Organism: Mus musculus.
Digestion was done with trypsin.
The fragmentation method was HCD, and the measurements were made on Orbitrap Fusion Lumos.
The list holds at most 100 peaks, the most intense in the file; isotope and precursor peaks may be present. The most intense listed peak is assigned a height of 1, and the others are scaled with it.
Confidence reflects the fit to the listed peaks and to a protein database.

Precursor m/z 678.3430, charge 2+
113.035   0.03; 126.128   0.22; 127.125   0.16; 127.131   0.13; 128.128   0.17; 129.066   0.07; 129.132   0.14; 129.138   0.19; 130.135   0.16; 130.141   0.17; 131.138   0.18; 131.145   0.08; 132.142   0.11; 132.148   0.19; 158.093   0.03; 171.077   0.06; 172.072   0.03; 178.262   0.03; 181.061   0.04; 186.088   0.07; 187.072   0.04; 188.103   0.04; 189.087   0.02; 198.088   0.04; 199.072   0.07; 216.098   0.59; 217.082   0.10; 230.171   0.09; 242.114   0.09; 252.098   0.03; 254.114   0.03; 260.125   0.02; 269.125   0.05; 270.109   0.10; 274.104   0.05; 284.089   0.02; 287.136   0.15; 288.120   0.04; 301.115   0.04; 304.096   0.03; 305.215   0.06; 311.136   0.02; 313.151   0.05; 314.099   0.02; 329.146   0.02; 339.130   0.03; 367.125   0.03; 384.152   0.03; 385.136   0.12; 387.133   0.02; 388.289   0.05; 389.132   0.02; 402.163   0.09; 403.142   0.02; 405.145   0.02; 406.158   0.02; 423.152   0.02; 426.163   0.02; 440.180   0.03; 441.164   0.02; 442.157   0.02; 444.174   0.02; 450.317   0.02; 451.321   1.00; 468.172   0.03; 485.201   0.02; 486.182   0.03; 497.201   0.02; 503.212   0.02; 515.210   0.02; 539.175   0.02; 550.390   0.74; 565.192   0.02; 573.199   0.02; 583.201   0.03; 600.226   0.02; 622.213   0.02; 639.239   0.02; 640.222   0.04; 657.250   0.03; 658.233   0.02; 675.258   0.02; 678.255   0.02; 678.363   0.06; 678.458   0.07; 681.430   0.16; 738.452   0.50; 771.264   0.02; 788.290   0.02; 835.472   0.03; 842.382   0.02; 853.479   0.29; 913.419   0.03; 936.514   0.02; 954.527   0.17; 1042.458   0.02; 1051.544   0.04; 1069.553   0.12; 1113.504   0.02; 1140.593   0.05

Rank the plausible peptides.
TNADTDGMVK(tmtpro)
Posterior probability: 99%

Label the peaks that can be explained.
- tag reporter, 126.128
- tag reporter, 127.125
- tag reporter, 127.131
- tag reporter, 128.128
- tag reporter, 129.132
- tag reporter, 129.138
- tag reporter, 130.135
- tag reporter, 130.141
- tag reporter, 131.138
- tag reporter, 131.145
- tag reporter, 132.142
- tag reporter, 132.148
- int NA-CO, 158.093
- int NA, 186.088
- int AD, 187.072
- a2, 188.103
- int DT-CO, 189.087
- b2-H2O, 198.088
- b2-NH3, 199.072
- b2, 216.098
- int DT, 217.082
- b3-H2O, 269.125
- b3-NH3, 270.109
- int TDG, 274.104
- b3, 287.136
- int ADT, 288.120
- int NAD, 301.115
- int DGM, 304.096
- cleaved tag, 305.215
- b4-H2O, 384.152
- b4-NH3, 385.136
- int DTDG, 389.132
- b4, 402.163
- int TDGM, 405.145
- y1, 451.321
- b5-H2O, 485.201
- b5-NH3, 486.182
- b5, 503.212
- y2, 550.390
- b6-H2O, 600.226
- b7-H2O, 657.250
- b7-NH3, 658.233
- b7, 675.258
- y3, 681.430
- y4, 738.452
- b8-H2O, 788.290
- y5-H2O, 835.472
- y5, 853.479
- y6-H2O, 936.514
- y6, 954.527
- y7-H2O, 1051.544
- y7, 1069.553
- y8, 1140.593

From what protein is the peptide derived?
Dihydrolipoyl dehydrogenase, mitochondrial (Dld, O08749), residues 431 to 440.

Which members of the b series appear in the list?
b2, b3, b4, b5 and b7.

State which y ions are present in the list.
y1, y2, y3, y4, y5, y6, y7 and y8.

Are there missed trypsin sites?
None present.